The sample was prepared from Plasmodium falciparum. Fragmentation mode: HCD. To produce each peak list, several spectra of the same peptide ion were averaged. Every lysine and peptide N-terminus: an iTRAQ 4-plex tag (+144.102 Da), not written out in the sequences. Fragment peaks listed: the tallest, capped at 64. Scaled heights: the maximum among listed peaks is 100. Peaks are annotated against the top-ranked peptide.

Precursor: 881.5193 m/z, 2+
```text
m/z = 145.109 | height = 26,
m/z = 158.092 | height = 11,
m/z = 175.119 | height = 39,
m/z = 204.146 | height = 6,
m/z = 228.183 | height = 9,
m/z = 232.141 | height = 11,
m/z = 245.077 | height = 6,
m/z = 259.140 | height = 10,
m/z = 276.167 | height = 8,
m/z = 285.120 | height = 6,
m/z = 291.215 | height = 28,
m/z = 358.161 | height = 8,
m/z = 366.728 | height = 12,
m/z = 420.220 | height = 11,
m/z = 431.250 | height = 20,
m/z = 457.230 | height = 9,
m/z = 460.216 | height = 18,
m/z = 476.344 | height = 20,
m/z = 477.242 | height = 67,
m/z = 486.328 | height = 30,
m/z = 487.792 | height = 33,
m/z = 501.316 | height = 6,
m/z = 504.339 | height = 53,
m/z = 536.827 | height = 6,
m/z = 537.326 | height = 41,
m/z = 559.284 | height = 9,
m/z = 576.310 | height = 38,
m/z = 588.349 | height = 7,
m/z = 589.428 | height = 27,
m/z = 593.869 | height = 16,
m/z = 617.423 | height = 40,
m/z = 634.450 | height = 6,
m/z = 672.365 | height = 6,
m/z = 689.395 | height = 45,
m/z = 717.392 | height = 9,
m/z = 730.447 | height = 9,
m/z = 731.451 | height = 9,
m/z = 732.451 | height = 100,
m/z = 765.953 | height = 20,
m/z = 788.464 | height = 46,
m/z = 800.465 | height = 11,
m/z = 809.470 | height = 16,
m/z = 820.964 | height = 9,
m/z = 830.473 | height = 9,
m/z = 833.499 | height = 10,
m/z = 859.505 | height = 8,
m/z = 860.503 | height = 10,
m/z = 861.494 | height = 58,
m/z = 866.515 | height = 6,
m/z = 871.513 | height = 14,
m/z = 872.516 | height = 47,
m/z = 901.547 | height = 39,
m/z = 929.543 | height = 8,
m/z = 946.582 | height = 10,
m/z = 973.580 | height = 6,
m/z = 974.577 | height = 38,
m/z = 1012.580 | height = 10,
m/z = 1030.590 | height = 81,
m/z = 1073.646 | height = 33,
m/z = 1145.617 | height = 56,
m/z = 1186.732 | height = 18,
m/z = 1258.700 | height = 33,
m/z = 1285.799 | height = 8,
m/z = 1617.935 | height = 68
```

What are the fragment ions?
b4 732.451, y10 1030.590, y5 477.242, b5 861.494, y11 1145.617, b2 504.339, precursor-H2O²⁺ 872.516, y8 788.464, y7 689.395, b7²⁺ 537.326, b3 617.423, y1 175.119, y9 901.547, b6 974.577, y6 576.310, b7 1073.646, y12 1258.700, b2-H2O 486.328, a3 589.428, tag ion 145.109, a2 476.344, y13²⁺ 765.953, b8 1186.732, y5-NH3 460.216, b8²⁺ 593.869, y4 420.220, b1 232.141, y1-NH3 158.092, a5 833.499, y10-H2O 1012.580, y2-NH3 259.140, a6 946.582, y6-NH3 559.284, int. DEIV 457.230, b9 1285.799, int. IDE 358.161, y2 276.167, int. DE 245.077, int. KID 501.316, a1 204.146, y7-NH3 672.365

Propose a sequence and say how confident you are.
SKIDEIVLVGGSTR (prob. 0.99)

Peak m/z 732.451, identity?
The identity of the m/z 732.451 peak is b4: the first 4 residues (SKID), charge 1+.